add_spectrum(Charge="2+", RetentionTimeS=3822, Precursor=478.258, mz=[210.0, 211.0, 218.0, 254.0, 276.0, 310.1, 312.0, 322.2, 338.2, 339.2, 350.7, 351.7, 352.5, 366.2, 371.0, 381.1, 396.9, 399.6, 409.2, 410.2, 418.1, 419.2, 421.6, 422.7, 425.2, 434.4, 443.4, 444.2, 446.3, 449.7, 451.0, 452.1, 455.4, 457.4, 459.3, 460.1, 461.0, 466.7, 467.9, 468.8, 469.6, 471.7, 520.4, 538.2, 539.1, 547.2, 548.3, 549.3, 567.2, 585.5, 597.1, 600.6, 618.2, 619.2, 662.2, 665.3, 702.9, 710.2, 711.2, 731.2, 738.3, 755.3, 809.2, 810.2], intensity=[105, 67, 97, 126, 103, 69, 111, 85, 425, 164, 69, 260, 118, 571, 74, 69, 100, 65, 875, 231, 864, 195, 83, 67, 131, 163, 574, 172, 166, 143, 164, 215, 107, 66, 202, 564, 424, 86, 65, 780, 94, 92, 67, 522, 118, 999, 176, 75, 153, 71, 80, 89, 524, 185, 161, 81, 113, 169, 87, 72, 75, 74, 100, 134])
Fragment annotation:
* 218.0 = y2+ +AK
* 418.1 = y4+ +EA
* 547.2 = y5+ +E
* 618.2 = y6+ +A
* 731.2 = y7+ +L
* 366.2 = y7++
* 338.2 = b3+ +[Gln->pyro-Glu]-QIL
* 409.2 = b4+ +A
* 538.2 = b5+ +E
* 738.3 = b7+ +EA
* 381.1 = a4+
* 468.8 = p-H2O++
* 410.2 = b4+ iso1
* 419.2 = y4+ iso1
* 539.1 = b5+ iso1
* 548.3 = y5+ iso1
* 619.2 = y6+ iso1
Plausible peptides:
1) [Gln->pyro-Glu]-QILAEEAAK | 0.99
Modified residues: cyclisation to pyroglutamate on the N-terminus; Calculated monoisotopic mass: 954.5022 Da; Bond coverage: 5 of 8; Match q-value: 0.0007; Precursor neutral mass: 954.501 Da; Residues whose order the peaks leave open: Q1-I2, E6-A7, A8-K9

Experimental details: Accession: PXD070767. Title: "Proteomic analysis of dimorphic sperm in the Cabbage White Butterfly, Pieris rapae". Organism(s): Pieris rapae rapae. Conditions of this sample: health: wild-caught adult male. For digestion, trypsin was used. Setup: Orbitrap Fusion Lumos, CID. Low-resolution MS/MS; allow 0.5 m/z on fragment masses.